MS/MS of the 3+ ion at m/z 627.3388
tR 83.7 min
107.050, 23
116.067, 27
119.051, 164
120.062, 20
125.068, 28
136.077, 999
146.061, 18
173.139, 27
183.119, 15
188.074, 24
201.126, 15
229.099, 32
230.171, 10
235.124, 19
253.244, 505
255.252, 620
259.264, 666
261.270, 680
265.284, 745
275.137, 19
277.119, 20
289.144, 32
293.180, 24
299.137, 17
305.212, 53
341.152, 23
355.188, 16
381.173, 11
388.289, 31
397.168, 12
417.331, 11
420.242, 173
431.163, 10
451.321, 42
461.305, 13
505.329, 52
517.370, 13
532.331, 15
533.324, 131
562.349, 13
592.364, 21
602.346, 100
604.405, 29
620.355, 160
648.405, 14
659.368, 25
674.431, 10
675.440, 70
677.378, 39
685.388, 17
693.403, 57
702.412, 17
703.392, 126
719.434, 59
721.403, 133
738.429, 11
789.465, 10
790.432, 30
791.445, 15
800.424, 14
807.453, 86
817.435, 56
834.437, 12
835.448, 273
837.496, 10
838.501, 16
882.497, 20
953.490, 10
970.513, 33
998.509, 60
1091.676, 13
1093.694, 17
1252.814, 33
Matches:
#1 [+304.2071]-DISTNYYAS[-18.0106]QK[+304.2071], fairly high
Formula: C72[13C]14H132N16[15N]4O26; Error: -1.4 ppm; Explained intensity: 38%; Bond coverage: 9 of 10; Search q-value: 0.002; Protein match: Endoplasmin (Hsp90b1, G3HQM6); Species: Cricetulus griseus
Fragment ions: immonium Y (136.077), tag ion (305.212), b(1) (420.242), y(1) (451.321), a(2) (505.329), b(2) (533.324), y(2)-NH3 (562.349), a(3) (592.364), b(3)-H2O (602.346), b(3) (620.355), y(3) (648.405), y(4)-NH3 (702.412), b(4)-H2O (703.392), y(4) (719.434), b(4) (721.403), a(5) (807.453), b(5)-H2O (817.435), b(5) (835.448), y(5) (882.497), a(6) (970.513), b(6) (998.509)

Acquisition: The specimen is from Cricetulus griseus. Conditions of this sample: run type: fraction series; strain: CHO-K1 GS; material: cells; extract: tryptic peptides, high pH reversed-phase fraction; fraction: fraction 3. Digest: trypsin. The mass spectrometer was timsTOF Pro.